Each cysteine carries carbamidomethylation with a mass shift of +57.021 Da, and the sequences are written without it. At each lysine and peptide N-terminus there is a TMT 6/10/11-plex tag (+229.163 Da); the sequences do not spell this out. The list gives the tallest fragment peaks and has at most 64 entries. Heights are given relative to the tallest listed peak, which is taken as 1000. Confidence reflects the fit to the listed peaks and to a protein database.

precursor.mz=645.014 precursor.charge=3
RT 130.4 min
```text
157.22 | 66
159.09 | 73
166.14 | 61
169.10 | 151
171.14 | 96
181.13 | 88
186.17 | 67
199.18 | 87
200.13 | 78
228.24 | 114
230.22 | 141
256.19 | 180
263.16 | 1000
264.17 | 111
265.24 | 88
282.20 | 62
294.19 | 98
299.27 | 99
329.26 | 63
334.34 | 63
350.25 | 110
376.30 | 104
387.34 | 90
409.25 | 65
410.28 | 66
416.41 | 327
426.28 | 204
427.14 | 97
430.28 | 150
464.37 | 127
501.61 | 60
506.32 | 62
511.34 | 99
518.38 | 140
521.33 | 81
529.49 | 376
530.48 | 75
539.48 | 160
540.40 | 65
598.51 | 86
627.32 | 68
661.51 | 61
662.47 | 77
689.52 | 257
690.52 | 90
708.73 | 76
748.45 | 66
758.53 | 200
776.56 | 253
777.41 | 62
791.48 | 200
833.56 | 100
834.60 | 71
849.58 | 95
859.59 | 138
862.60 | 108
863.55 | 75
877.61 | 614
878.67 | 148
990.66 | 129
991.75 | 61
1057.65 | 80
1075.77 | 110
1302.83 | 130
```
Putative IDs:
#1 SVLCSTPTINIPASPF - 99%
Mods: only the fixed ones | Explained intensity: 52% | Backbone bonds with an ion: 11 of 15 | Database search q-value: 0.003 | Protein match: Lymphokine-activated killer T-cell-originated protein kinase (PBK, Q96KB5) | Residues: 19-34 | Protein's organism: Homo sapiens | Neutral mass: 1932.020 Da
Annotated peaks: y1 (166.14), y2 (263.16), y3 (350.25), b2 (416.41), a3 (501.61), y5 (518.38), b3 (529.49), b3 iso1 (530.48), a4 (661.51), b4 (689.52), b4 iso1 (690.52), b11++ (708.73), b5-H2O (758.53), b5 (776.56), b5 iso1 (777.41), a6 (849.58), b6-H2O (859.59), b6 (877.61), b6 iso1 (878.67), b8-H2O (1057.65), b8 (1075.77), b10 (1302.83)

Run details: Sample source (organism): Homo sapiens. Protease used: trypsin. Instrument = Orbitrap Fusion; fragmentation = HCD. The fragment scans are low resolution (about ±0.5 m/z).